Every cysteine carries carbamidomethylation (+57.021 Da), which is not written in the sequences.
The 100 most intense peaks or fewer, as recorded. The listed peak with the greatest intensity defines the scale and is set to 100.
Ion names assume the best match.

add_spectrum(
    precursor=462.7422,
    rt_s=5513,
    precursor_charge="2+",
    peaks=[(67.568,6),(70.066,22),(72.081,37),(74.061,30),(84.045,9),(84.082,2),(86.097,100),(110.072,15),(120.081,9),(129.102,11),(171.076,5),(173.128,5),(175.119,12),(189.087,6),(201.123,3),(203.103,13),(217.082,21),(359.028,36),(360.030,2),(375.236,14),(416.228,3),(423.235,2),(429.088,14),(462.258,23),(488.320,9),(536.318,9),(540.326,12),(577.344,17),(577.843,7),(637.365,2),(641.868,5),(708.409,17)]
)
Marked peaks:
86.097 Imm-L/I
74.061 a1
217.082 b2
708.409 y6
175.119 y1
536.318 y4
120.081 Imm-F
189.087 a2
423.235 y3
637.365 y5
Peptide: TDATLTFR
Certainty: 0.99
Bond coverage: 5 of 7
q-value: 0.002
Protein: Tim44-like domain-containing protein (PP_5353, Q88C30)
Residues: 238-245
Taxon: Pseudomonas putida

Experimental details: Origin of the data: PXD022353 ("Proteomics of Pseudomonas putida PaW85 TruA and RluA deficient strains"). The specimen is from Pseudomonas putida KT2440. Recorded for this sample: strain: PaW85 (KT2440 isogenic); material: whole cells; genotype: rluA deletion; medium: M9 glucose + casamino acids; time: mid-log phase. Proteins were subjected to digestion with trypsin. The instrument in this experiment was LTQ Orbitrap XL.